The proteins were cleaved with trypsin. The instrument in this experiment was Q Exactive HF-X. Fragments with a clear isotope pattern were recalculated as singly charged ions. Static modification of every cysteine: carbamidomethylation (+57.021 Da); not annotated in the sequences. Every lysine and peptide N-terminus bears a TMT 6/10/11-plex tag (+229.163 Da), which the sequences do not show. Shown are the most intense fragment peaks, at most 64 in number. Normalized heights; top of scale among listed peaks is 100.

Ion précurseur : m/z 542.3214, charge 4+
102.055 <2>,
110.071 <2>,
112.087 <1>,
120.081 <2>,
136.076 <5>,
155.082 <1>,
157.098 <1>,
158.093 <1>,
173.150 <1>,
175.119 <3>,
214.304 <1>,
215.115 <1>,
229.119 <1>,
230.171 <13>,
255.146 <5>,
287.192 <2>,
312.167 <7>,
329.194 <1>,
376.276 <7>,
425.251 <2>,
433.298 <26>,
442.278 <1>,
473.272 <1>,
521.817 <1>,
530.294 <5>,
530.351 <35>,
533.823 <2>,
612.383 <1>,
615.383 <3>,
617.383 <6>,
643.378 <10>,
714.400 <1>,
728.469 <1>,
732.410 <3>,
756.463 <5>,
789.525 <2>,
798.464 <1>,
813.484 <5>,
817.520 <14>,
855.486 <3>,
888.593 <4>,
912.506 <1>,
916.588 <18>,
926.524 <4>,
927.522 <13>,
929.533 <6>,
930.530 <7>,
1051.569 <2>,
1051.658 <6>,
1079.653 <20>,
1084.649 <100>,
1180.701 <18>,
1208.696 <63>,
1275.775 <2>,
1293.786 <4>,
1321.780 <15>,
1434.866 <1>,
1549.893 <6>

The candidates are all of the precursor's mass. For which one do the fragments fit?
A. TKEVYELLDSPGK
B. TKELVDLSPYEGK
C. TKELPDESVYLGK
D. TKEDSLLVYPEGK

Which one? A, TKEVYELLDSPGK.

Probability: 99%
Fragment matches: 102.055 E immonium; 136.076 Y immonium; 155.082 internal PG; 229.119 internal EV; 230.171 tag ion; 376.276 y1; 433.298 y2; 530.351 y3; 617.383 y4; 714.400 y5-H2O; 732.410 y5; 789.525 a3; 817.520 b3; 888.593 a4; 916.588 b4; 1051.658 a5; 1079.653 b5; 1180.701 a6; 1208.696 b6; 1293.786 a7; 1321.780 b7; 1434.866 b8; 1549.893 b9